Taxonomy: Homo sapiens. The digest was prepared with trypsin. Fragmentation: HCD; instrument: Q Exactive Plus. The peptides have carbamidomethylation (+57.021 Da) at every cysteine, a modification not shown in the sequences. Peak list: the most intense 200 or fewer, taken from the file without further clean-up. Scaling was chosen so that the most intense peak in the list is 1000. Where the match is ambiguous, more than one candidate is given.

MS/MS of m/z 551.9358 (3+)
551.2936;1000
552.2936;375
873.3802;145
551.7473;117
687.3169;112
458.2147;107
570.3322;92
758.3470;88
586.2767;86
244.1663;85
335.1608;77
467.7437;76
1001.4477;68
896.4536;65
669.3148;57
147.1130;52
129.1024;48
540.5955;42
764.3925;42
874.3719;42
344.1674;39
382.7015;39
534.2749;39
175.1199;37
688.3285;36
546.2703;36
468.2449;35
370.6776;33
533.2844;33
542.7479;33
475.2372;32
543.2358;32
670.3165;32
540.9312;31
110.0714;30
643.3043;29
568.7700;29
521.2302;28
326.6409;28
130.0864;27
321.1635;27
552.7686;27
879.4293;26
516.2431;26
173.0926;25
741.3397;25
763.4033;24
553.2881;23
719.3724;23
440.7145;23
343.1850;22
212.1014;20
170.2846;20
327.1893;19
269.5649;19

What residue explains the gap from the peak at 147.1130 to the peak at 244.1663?
Taking the difference yields 97.0533, in agreement with proline (P), residue mass 97.0528.

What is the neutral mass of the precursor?
1652.786 Da, which is the difference m/z − 1.00728 multiplied by 3.

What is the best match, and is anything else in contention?
RWDQTADQT(-h2o)PGATPK, probability 0.90

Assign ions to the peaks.
| m/z | ion |
|---|---|
| 129.1024 | y1-H2O |
| 130.0864 | y1-NH3 |
| 147.1130 | y1 |
| 173.0926 | TA internal |
| 244.1663 | y2 |
| 327.1893 | y7²⁺ |
| 335.1608 | b5-H2O²⁺ |
| 343.1850 | b2 |
| 344.1674 | b5²⁺ |
| 370.6776 | b6-H2O²⁺ |
| 382.7015 | y8-NH3²⁺ |
| 458.2147 | b3 |
| 475.2372 | y10-H2O²⁺ |
| 542.7479 | b9²⁺ |
| 546.2703 | precursor-NH3³⁺ |
| 570.3322 | y6 |
| 586.2767 | b4 |
| 669.3148 | b5-H2O |
| 670.3165 | b5-H2O isotope |
| 687.3169 | b5 |
| 741.3397 | b6-NH3 |
| 758.3470 | b6 |
| 763.4033 | y8-H2O |
| 764.3925 | y8-NH3 |
| 873.3802 | b7 |
| 879.4293 | y9-NH3 |
| 896.4536 | y9 |
| 1001.4477 | b8 |

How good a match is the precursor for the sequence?
theoretical_mz=551.9375; error=-3.1 ppm.

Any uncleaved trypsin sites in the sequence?
Cleavage was missed after R1, for a total of 1.